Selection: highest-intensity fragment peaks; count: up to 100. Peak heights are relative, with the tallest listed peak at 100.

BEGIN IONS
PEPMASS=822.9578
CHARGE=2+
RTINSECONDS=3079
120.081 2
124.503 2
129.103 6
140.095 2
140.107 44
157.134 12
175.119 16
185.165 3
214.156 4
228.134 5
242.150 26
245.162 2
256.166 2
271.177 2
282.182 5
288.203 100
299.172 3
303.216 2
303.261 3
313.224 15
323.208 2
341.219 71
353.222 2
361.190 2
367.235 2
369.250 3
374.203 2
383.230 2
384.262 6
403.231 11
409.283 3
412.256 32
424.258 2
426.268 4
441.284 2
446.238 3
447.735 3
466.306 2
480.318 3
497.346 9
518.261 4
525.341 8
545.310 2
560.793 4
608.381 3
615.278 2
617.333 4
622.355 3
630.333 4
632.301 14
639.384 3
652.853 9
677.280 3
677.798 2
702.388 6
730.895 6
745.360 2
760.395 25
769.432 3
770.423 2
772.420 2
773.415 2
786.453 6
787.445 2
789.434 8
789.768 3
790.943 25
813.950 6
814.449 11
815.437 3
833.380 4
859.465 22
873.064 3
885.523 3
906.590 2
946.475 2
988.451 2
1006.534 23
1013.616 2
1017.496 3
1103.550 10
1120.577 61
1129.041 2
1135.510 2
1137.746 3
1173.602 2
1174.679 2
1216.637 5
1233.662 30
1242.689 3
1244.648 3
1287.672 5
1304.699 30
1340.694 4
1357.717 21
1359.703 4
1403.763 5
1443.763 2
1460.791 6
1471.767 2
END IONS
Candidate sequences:
* K(prop)GVAINFVKNDDIR	probable
* (prop)-KGVAINFVKNDDIR	outside chance
Modified residues: propionylation on K1; Formula: C73H121N21O22; Calculated monoisotopic mass: 1643.8995 Da; Bond coverage: 13 of 13; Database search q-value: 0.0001; Taxon: Homo sapiens; Observed mass: 1643.901 Da; Stretches of unproven order: none
Assignments for the leading candidate:
- y(1), 175.12
- y(2), 288.20
- y(3), 403.23
- y(4), 518.26
- y(5), 632.30
- y(6), 760.40
- y(7), 859.47
- y(8), 1006.53
- y(9), 1120.58
- y(9)^2, 560.79
- y(10), 1233.66
- y(10)^2, 617.33
- y(11), 1304.70
- y(11)^2, 652.85
- y(12), 1403.76
- y(12)^2, 702.39
- y(13), 1460.79
- y(13)^2, 730.90
- b(2), 242.15
- b(3), 341.22
- b(4), 412.26
- b(5), 525.34
- b(6), 639.38
- b(7), 786.45
- b(8), 885.52
- b(9), 1013.62
- b(11), 1242.69
- b(12), 1357.72
- y(2)-NH3, 271.18
- y(5)-NH3, 615.28
- y(9)-NH3, 1103.55
- y(10)-NH3, 1216.64
- y(11)-NH3, 1287.67
- y(13)-NH3, 1443.76
- b(3)-H2O, 323.21
- b(6)-NH3, 622.36
- b(7)-NH3, 769.43
- b(12)-NH3, 1340.69
- a(1), 157.13
- a(2), 214.16
- a(3), 313.22
- a(4), 384.26
- a(5), 497.35
- parent-H2O^2, 813.95
- parent-NH3^2, 814.45
- int(IN), 228.13
- int(AIN), 299.17
- int(NFV), 361.19
- int(AINF), 446.24
- immonium F, 120.08

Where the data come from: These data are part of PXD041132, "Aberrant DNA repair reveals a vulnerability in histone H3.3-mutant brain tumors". Sample origin: Homo sapiens. Recorded for this sample: strain: U2OS; material: cells (histone gel bands from total extract). Digestion protease: trypsin. MS/MS on Q Exactive HF, fragmentation by HCD.